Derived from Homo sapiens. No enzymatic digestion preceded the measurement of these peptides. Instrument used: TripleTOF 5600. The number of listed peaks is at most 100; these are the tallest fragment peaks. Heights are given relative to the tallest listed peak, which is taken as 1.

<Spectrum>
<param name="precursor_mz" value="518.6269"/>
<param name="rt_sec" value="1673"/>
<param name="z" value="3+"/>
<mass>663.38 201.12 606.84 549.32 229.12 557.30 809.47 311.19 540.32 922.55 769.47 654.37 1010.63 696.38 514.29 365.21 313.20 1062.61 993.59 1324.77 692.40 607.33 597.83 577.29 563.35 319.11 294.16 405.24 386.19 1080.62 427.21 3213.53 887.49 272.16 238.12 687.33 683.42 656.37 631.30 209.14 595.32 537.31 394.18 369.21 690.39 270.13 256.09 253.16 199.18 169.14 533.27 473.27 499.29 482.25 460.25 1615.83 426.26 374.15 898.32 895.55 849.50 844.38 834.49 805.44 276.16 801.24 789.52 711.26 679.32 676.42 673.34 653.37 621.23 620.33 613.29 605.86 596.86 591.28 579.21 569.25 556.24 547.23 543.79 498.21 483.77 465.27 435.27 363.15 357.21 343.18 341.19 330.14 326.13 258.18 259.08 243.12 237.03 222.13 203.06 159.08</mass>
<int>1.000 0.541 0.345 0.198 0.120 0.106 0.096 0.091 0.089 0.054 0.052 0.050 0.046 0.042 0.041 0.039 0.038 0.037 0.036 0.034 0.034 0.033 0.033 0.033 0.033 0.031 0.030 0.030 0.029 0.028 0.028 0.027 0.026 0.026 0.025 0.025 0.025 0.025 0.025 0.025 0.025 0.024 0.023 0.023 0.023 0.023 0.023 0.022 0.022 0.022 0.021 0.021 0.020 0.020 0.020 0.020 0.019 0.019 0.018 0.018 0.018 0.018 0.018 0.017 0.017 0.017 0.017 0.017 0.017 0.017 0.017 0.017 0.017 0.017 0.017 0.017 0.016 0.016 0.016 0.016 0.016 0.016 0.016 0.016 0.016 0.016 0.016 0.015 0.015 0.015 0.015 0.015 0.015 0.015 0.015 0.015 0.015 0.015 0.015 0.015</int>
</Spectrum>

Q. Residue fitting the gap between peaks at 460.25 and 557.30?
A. A residue mass of 97.05, that of proline (P), matches the observed gap of 97.05.

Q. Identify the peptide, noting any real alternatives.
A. {"DILDSALLRPGRID": "99%"}

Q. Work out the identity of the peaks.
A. a2 = 201.12, b2 = 229.12, y7-17^2+ = 405.24, y4 = 460.25, b9^2+ = 499.29, y10-18^2+ = 540.32, y10^2+ = 549.32, y5 = 557.30, y11-18^2+ = 597.83, y11^2+ = 606.84, b12^2+ = 654.37, y12^2+ = 663.38, y6-17 = 696.38, y7-17 = 809.47, y8-17 = 922.55, y9-17 = 993.59, y9 = 1010.63, y10-17 = 1080.62

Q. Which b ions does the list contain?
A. b2, b9 and b12.

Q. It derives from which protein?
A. 26S proteasome regulatory subunit 8 (PSMC5, P62195), residues 299 to 312.

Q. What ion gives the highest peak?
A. The m/z 663.38 peak is y12^2+, meaning the last 12 residues (LDSALLRPGRID), charge 2+.